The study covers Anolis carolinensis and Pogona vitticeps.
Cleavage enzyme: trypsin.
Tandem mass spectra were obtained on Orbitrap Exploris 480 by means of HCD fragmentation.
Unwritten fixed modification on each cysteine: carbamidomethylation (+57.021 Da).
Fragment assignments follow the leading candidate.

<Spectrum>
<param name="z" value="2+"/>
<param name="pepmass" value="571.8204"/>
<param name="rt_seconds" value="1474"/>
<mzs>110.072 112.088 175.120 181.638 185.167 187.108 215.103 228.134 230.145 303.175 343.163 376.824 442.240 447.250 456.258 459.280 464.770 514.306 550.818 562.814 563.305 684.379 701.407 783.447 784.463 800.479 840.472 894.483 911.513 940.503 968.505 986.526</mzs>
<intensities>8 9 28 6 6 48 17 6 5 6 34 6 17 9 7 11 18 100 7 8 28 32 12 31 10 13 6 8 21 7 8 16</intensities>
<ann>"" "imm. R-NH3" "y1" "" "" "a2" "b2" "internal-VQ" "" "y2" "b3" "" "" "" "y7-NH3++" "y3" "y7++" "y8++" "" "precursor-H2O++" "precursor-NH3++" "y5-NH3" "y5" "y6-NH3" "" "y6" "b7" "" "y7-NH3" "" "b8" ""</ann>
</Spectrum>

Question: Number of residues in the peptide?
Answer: It has 9 residues.

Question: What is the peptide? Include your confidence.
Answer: DVQVIERQR, 99%